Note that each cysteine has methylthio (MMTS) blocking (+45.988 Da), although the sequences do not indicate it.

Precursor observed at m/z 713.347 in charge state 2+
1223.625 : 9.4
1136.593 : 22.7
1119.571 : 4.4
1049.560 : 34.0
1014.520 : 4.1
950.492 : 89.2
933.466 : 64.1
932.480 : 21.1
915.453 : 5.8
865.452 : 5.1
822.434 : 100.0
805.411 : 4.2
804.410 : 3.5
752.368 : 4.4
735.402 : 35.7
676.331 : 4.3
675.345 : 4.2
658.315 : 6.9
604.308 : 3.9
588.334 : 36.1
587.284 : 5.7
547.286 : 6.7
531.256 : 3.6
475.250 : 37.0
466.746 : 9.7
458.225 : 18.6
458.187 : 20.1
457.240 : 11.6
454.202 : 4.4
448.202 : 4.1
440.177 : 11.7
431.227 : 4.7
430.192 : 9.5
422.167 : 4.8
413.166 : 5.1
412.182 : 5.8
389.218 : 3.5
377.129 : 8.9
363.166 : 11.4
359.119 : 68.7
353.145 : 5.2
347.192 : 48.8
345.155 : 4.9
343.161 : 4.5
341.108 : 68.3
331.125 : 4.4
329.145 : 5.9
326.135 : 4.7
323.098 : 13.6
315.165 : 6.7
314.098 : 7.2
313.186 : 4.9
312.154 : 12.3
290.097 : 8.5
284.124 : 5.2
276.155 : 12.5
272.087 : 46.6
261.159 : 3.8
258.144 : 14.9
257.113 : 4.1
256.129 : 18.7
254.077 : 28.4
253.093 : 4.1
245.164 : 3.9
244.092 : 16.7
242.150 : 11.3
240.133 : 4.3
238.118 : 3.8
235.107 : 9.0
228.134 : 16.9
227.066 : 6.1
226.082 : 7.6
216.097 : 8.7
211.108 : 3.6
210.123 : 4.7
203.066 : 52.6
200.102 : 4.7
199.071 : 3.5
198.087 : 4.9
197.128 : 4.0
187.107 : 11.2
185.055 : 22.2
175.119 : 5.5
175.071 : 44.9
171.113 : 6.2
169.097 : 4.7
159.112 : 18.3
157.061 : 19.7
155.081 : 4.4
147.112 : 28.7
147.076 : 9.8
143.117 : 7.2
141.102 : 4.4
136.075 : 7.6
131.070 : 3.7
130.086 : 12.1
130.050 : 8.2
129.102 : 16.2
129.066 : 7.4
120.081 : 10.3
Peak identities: 147.112 [y1 +K], 276.155 [y2 +E], 347.192 [y3 +A], 475.250 [y4 +Q], 588.334 [y5 +L], 735.402 [y6 +F], 822.434 [y7 +S], 950.492 [y8 +Q], 1049.560 [y9 +V], 1136.593 [y10 +S], 1223.625 [y11 +S], 203.066 [b2 +DS], 290.097 [b3 +S], 377.129 [b4 +S], 129.102 [y1-18], 130.086 [y1-17], 258.144 [y2-18], 457.240 [y4-18], 458.225 [y4-17], 805.411 [y7-17], 932.480 [y8-18], 933.466 [y8-17], 466.746 [y8-18^2+], 1119.571 [y10-17], 185.055 [b2-18], 272.087 [b3-18], 359.119 [b4-18], 458.187 [b5-18], 175.071 [a2], 159.112 [SV-28 internal], 169.097 [SV-18 internal], 187.107 [SV internal], 198.087 [QS-18 internal], 200.102 [QA internal], 216.097 [QS internal], 228.134 [VQ internal], 235.107 [SF internal], 242.150 [LQ internal], 261.159 [FL internal], 313.186 [LQA internal], 315.165 [SVQ internal], 329.145 [QAE internal], 345.155 [QSF-18 internal], 363.166 [QSF internal], 389.218 [FLQ internal], 120.081 [immonium F]
Candidate: DSSSVQSFLQAEK (confidence 99%)
Mods: none
Calculated monoisotopic mass: 1424.6783 Da
Intensity explained: 71%
Taxon: Marchantia polymorpha
Neutral mass: 1424.679 Da

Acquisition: Material from Marchantia polymorpha was analysed. The proteins underwent trypsin digestion. Instrument and fragmentation method: Orbitrap Exploris 480, HCD.